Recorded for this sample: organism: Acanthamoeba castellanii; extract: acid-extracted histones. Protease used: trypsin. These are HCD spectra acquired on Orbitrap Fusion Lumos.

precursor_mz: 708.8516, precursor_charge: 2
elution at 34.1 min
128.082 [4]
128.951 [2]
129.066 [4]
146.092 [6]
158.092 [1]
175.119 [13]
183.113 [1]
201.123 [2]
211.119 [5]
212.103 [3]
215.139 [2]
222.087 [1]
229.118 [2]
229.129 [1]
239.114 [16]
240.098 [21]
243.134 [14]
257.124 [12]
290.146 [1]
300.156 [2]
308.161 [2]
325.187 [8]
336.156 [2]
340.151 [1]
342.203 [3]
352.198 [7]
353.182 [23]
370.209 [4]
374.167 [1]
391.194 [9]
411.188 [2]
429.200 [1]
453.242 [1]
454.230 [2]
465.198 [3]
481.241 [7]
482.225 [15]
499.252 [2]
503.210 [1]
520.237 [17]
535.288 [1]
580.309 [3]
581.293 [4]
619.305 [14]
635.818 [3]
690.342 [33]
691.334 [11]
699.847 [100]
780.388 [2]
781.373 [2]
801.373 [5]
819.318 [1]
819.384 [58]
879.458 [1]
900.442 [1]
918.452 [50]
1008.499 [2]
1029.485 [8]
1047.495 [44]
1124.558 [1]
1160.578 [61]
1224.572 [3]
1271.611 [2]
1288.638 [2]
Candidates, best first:
- QQLEVEAVETDR: secure
Calculated monoisotopic mass: 1415.6892 Da
Explained intensity: 90%
Cleavages seen: 11 of 11
Protein: Prefoldin subunit beta (pfdB, A0A060HM00)
Position in protein: 5-16
Measured neutral mass: 1415.689 Da
Identified fragments: y1 (175.119), y2 (290.146), y3 (391.194), y4 (520.237), y5 (619.305), y6 (690.342), y7 (819.384), y8 (918.452), y9 (1047.495), y10 (1160.578), y11 (1288.638), b2 (257.124), b3 (370.209), b4 (499.252), y1-17 (158.092), y3-17 (374.167), y4-17 (503.210), y7-18 (801.373), y8-18 (900.442), y9-18 (1029.485), y11-17 (1271.611), y11-18^2 (635.818), b2-18 (239.114), b2-17 (240.098), b3-18 (352.198), b3-17 (353.182), b4-18 (481.241), b4-17 (482.225), b5-18 (580.309), b5-17 (581.293), b7-18 (780.388), b7-17 (781.373), b8-18 (879.458), b9-18 (1008.499), b11-18 (1224.572), a2 (229.129), p-18^2 (699.847), internal EV-28 (201.123), internal LE-28 (215.139), internal EV (229.118), internal LE (243.134), internal VEA (300.156), internal LEV (342.203), internal EVEA (429.200)